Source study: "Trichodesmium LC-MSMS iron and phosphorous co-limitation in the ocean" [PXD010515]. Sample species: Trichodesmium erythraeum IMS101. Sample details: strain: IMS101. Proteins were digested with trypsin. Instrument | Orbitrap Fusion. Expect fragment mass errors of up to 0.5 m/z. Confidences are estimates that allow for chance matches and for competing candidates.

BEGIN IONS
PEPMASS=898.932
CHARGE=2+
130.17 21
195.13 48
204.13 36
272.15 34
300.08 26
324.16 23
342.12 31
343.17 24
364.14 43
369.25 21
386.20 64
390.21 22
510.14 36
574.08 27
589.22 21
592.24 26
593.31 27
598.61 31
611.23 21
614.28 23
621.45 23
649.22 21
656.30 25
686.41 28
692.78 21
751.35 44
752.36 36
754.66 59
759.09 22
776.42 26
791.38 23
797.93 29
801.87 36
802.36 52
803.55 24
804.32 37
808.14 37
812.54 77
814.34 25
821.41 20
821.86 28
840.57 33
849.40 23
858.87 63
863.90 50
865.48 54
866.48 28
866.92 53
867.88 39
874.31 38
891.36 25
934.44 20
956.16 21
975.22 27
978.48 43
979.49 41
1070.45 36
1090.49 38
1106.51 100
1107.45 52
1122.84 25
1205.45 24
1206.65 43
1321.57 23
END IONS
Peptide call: TM(ox)DLDVQINHLDNPR
Conf.: 99%
Molecular formula: C74H121N23O27S | Calculated mass: 1795.8523 Da | Matched intensity: 27% | Organism: Trichodesmium erythraeum | Neutral mass: 1795.849 Da
Annotation: y2 (272.15), b3 (364.14), y3-NH3 (369.25), y3 (386.20), b5-H2O (574.08), b5 (592.24), y5 (614.28), y6 (751.35), a7 (791.38), y7 (865.48), y7 isotope (866.48), y8 (978.48), y9 (1106.51), y9 isotope (1107.45)